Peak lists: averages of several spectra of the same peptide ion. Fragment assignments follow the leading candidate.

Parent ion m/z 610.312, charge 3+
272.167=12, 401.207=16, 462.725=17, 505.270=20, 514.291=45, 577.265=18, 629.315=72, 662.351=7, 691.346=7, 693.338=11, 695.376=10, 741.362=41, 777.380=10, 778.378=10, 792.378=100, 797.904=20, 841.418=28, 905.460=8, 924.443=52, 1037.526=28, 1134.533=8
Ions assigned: 272.17 (y2) | 401.21 (y3) | 514.29 (y4) | 629.32 (y5) | 792.38 (y6) | 905.46 (y7) | 1134.53 (y9) | 741.36 (y12++) | 797.90 (y13++) | 841.42 (y14++) | 695.38 (b6) | 924.44 (b8) | 462.73 (b8++) | 1037.53 (b9) | 577.27 (internal PHIND)
Rank 1: FSLPHINDIYDLEPR (very high)
Modified residues: none
Calculated mass: 1827.9155 Da
Explained intensity: 88%
Bond coverage: 10 of 14
Order taken from the database: P4-I6, N7-D8, P14-R15

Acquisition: Source organism: Zea mays. Precursors were fragmented using CID.